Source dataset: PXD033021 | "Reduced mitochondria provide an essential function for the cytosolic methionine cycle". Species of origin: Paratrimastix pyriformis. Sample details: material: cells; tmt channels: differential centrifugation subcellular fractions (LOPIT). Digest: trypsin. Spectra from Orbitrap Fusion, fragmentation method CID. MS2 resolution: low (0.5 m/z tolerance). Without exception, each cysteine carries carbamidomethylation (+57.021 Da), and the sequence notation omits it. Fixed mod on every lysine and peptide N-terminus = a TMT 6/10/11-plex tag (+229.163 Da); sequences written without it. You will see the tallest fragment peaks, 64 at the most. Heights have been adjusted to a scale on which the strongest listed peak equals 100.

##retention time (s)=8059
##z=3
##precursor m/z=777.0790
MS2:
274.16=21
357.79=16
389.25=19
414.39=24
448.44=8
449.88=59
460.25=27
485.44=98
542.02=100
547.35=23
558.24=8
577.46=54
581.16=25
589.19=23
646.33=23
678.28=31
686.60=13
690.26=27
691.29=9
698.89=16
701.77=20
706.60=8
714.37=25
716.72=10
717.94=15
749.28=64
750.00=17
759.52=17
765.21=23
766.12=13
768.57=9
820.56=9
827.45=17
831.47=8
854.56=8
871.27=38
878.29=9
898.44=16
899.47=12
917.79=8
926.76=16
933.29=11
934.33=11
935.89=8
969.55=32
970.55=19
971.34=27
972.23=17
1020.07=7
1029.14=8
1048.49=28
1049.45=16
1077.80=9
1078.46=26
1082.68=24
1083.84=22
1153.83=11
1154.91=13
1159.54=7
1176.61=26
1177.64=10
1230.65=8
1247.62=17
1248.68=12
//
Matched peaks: 274.16 y2 | 389.25 y3 | 460.25 y4 | 690.26 y6 | 933.29 y8 | 1048.49 y9 | 1176.61 y10 | 1247.62 y11 | 714.37 b5 | 827.45 b6 | 898.44 b7 | 449.88 b7++ | 969.55 b8 | 485.44 b8++ | 1082.68 b9 | 542.02 b9++ | 1153.83 b10 | 577.46 b10++ | 698.89 b12++ | 820.56 b14++ | 871.27 b15++ | 935.89 b16++ | 1159.54 y10-NH3 | 589.19 y5 or y10++ | 691.29 y6 isotope | 899.47 b7 isotope | 970.55 b8 isotope | 1049.45 y9 isotope | 1177.64 y10 isotope | 1248.68 y11 isotope
Possible identities:
#1 AATQLLAALAQDDQTEADVR, 99%
Mods: only the fixed ones
Chemical formula: C95[13C]4H166N27[15N]O36
Precursor error: +1.2 ppm
Explained intensity: 58%
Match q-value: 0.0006
Source protein: Vacuolar protein 8 (PAPYR_2405, A0ABQ8UQA5)
Position in protein: 3039-3058